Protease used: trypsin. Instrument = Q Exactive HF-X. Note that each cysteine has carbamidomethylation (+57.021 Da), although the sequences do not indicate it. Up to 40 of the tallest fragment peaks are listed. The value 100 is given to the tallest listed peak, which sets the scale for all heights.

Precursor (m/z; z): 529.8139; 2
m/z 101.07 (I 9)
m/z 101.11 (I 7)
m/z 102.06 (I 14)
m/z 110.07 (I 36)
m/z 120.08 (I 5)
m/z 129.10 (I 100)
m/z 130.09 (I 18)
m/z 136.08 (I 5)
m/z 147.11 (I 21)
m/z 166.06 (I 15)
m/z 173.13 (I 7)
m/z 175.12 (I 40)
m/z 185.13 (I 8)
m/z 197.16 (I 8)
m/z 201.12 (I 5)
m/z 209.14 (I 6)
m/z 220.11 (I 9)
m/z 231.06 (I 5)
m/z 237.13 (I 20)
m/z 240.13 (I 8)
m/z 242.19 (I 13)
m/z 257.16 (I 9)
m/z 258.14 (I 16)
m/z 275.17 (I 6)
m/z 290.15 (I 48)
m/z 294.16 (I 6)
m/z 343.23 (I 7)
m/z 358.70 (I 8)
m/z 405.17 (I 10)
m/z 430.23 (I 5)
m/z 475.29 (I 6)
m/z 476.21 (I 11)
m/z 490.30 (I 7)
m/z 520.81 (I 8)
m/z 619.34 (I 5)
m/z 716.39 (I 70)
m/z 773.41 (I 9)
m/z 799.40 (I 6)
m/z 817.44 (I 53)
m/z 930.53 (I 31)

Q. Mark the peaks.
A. 175.12 -> y1, 490.30 -> y4, 619.34 -> y5, 716.39 -> y6, 358.70 -> y6++, 817.44 -> y7, 930.53 -> y8, 242.19 -> b2, 343.23 -> b3, 101.11 -> a1, 520.81 -> prec-H2O++, 102.06 -> E immonium

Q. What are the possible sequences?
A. KLTPETLTR
ID confidence: 0.99

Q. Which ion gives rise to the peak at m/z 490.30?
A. The signal at m/z 490.30 is annotated y4: the last 4 residues (TLTR), charge 1+.